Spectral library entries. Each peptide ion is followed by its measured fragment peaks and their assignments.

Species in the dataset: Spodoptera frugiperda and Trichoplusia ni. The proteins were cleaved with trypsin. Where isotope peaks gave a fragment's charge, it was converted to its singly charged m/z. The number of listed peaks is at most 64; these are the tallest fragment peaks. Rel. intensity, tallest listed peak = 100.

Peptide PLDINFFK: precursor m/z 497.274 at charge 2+
(993.542, 26.2%) <parent>|(906.469, 1.1%)|(896.489, 86.6%) <y7>
(879.461, 2.8%) <y7-17>|(878.473, 1.1%) <y7-18>|(793.389, 1.3%)
(783.404, 100.0%) <y6>|(766.378, 4.3%) <y6-17>|(750.378, 1.8%)
(733.357, 1.1%)|(700.368, 8.6%) <b6>|(683.341, 1.9%) <b6-17>
(672.374, 3.1%) <a6>|(668.378, 25.7%) <y5>|(655.345, 1.5%)
(651.357, 1.2%) <y5-17>|(637.300, 3.3%)|(620.274, 1.2%)
(609.303, 1.2%)|(603.314, 6.0%)|(592.283, 1.4%)
(587.285, 1.5%)|(575.321, 3.3%)|(570.256, 2.0%)
(558.289, 2.4%)|(555.293, 16.9%) <y4>|(553.300, 11.0%) <b5>
(538.265, 4.5%) <y4-17>|(536.271, 4.5%) <b5-17>|(525.303, 1.2%) <a5>
(508.279, 1.1%)|(490.230, 16.8%) <int. DINF>|(462.235, 5.3%)
(456.245, 4.2%) <int. LDIN>|(445.210, 1.2%)|(441.250, 15.7%) <y3>
(440.215, 1.2%)|(439.257, 3.9%) <b4>|(411.264, 3.3%) <a4>
(409.187, 3.9%) <int. NFF>|(403.198, 1.0%)|(391.198, 1.0%)
(375.203, 3.9%) <int. INF>|(343.162, 22.3%) <int. DIN>|(342.202, 1.0%) <int. LDI>
(331.166, 1.1%)|(326.171, 21.9%) <b3>|(294.182, 21.3%) <y2>
(276.170, 2.5%) <y2-18>|(267.150, 1.6%)|(262.118, 4.9%) <int. NF>
(234.124, 3.4%) <int. NF-28>|(229.118, 5.0%) <int. LD>|(228.134, 3.6%) <int. IN>
(211.144, 14.0%) <b2>|(201.123, 2.7%) <int. LD-28>|(183.149, 65.4%) <a2>
(178.235, 1.1%)|(147.113, 12.4%) <y1>|(130.086, 7.1%) <y1-17>
(129.102, 7.7%) <y1-18>|(120.081, 17.8%) <imm F>
ID confidence: 99%

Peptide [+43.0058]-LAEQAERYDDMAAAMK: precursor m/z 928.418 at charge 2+
(1855.834, 100.0%) <parent>|(1709.732, 7.5%) <b15>|(1692.702, 3.4%) <b15-17>
(1664.723, 2.6%)|(1578.701, 16.6%) <b14>|(1561.666, 15.4%) <b14-17>
(1551.675, 3.1%)|(1550.695, 8.6%) <a14>|(1534.677, 11.5%)
(1533.661, 6.4%)|(1507.655, 20.9%) <b13>|(1500.655, 2.2%)
(1490.635, 13.4%) <b13-17>|(1479.671, 9.1%)|(1464.629, 7.8%)
(1462.633, 5.1%)|(1437.620, 6.7%)|(1436.636, 12.9%) <b12>
(1419.581, 7.0%) <b12-17>|(1408.613, 2.3%) <a12>|(1393.594, 2.0%)
(1365.573, 9.0%) <b11>|(1348.536, 3.2%) <b11-17>|(1322.560, 2.4%)
(1234.535, 78.8%) <b10>|(1217.510, 25.3%) <b10-17>|(1205.636, 2.8%)
(1191.530, 9.0%)|(1119.507, 3.3%) <b9>|(1078.455, 3.1%)
(1076.499, 2.5%)|(1004.471, 2.2%) <b8>|(919.909, 35.6%) <parent-17^2>
(907.411, 15.9%)|(906.920, 19.4%)|(850.872, 1.9%)
(850.388, 2.4%) <y15^2>|(841.422, 5.2%) <b7>|(750.332, 2.6%) <y13^2>
(737.337, 2.4%) <y7>|(718.814, 3.1%) <b12^2>|(683.292, 2.0%) <b11^2>
(622.308, 9.0%) <y6>|(596.267, 2.4%)|(587.252, 2.0%)
(586.236, 2.1%)|(556.283, 1.9%) <b5>|(515.198, 2.6%)
(491.269, 3.1%) <y5>|(480.934, 1.5%)|(420.228, 10.5%) <y4>
(416.136, 2.0%)|(357.178, 2.1%) <b3>|(349.191, 19.9%) <y3>
(314.169, 1.6%)|(278.154, 30.4%) <y2>|(260.143, 2.1%) <y2-18>
(228.135, 7.9%) <b2>|(157.097, 7.4%) <b1>|(147.113, 25.1%) <y1>
(136.076, 2.3%) <imm Y>|(130.086, 10.2%) <y1-17>|(129.111, 1.4%)
(129.102, 14.6%) <a1>
ID confidence: 85%